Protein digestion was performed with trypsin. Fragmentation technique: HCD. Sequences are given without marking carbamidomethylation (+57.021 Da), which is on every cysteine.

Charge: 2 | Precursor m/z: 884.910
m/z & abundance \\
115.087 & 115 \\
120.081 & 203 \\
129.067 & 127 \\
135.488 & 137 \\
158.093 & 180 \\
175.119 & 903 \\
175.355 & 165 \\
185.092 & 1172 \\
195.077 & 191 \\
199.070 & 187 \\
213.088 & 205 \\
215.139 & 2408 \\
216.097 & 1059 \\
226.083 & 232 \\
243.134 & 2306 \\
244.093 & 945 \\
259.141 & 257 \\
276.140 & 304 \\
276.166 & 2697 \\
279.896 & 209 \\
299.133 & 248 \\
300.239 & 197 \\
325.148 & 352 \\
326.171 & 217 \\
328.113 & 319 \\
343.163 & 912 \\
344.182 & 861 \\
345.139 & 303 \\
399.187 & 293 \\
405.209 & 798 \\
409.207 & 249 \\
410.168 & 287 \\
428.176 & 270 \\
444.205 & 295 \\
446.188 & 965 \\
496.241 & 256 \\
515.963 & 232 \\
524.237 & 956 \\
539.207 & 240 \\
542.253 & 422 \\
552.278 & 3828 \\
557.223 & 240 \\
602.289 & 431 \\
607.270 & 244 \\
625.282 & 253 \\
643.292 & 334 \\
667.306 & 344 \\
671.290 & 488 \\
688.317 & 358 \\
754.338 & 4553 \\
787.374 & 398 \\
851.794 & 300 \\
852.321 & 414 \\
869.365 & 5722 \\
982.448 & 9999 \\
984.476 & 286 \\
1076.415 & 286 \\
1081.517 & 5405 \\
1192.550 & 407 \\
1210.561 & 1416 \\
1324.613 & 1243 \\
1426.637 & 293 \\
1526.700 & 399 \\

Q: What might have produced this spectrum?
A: {"LETTNEVIDSDFETR": "strong, 90%"}

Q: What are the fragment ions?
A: y1 (175.119) | y2 (276.166) | y3 (405.209) | y4 (552.278) | y5 (667.306) | y6 (754.338) | y7 (869.365) | y8 (982.448) | y9 (1081.517) | y10 (1210.561) | y11 (1324.613) | y13 (1526.700) | b2 (243.134) | b3 (344.182) | b6 (688.317) | y1-NH3 (158.093) | y2-NH3 (259.141) | y10-H2O (1192.550) | b3-H2O (326.171) | b6-NH3 (671.290) | a2 (215.139) | int. TN (216.097) | int. NE-H2O (226.083) | int. NE (244.093) | int. NEV (343.163) | int. TNE (345.139) | int. ETTN (446.188) | imm. F (120.081)

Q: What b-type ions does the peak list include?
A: b2, b3 and b6.